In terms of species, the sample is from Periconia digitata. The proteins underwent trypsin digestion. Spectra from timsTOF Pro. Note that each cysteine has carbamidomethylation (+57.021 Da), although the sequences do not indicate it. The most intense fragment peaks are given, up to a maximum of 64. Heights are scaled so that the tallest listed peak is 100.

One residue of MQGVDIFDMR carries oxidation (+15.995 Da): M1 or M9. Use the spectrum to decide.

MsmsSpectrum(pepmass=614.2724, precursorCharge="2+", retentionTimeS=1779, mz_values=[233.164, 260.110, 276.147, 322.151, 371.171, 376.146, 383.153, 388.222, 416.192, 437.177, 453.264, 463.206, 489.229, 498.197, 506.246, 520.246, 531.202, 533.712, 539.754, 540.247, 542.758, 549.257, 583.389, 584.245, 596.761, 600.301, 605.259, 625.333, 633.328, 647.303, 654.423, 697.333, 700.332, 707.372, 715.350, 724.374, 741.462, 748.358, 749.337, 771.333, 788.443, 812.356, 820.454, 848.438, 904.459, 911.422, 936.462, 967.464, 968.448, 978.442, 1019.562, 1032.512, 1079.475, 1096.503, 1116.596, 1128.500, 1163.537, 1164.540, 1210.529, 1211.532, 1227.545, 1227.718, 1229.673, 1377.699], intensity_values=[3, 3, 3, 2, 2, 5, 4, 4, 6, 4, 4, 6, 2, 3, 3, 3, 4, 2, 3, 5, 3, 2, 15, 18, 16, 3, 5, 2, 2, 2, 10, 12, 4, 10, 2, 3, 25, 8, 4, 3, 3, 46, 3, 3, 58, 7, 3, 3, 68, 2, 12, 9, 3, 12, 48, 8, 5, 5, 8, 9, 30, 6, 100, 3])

M9 is the site: MQGVDIFDM(+15.99)R. Fits M9, not M1: y4 at 584.245, y6 at 812.356 and y8 at 968.448.

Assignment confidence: 0.99
Annotated peaks: 260.110 is b2, 322.151 is y2, 416.192 is b4, 437.177 is y3, 520.246 is y4-CH4SO, 539.754 is y9-H2O(2+), 540.247 is y9-NH3(2+), 584.245 is y4, 605.259 is precursor-H2O(2+), 633.328 is y5-CH4SO, 697.333 is y5, 748.358 is y6-CH4SO, 812.356 is y6, 911.422 is y7, 968.448 is y8, 1079.475 is y9-NH3, 1096.503 is y9, 1227.545 is precursor